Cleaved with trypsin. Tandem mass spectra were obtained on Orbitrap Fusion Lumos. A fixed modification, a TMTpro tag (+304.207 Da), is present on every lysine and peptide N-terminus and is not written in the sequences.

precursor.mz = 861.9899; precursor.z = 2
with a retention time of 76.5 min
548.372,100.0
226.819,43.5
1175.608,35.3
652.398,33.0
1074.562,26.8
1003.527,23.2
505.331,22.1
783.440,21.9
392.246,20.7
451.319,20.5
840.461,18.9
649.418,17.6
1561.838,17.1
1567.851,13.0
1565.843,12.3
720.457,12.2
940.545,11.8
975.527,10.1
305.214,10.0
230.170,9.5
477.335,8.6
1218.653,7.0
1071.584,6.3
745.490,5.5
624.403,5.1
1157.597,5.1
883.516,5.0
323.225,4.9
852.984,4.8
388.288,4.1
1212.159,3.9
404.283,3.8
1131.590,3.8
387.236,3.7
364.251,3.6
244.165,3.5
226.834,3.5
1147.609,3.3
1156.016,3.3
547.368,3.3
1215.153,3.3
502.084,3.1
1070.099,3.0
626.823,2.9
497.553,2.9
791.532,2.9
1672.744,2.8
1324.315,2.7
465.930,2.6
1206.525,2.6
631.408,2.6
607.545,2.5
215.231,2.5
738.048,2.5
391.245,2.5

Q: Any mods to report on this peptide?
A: No, there is none to report.

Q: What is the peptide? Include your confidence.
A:
- SLFMGYATPK: 99%

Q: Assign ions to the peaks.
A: y1 (451.319), y2 (548.372), y3 (649.418), y4 (720.457), y5 (883.516), y6 (940.545), y7 (1071.584), y8 (1218.653), b1 (392.246), b2 (505.331), b3 (652.398), b4 (783.440), b5 (840.461), b6 (1003.527), b7 (1074.562), b8 (1175.608), y3-H2O (631.408), b8-H2O (1157.597), a1 (364.251), a2 (477.335), a3 (624.403), a6 (975.527), a8 (1147.609), precursor-H2O++ (852.984), intact tag (305.214)

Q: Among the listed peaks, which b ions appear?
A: b1, b2, b3, b4, b5, b6, b7 and b8.

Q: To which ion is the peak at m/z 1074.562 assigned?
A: m/z 1074.562, ion b7, the first 7 residues (SLFMGYA), charge 1+.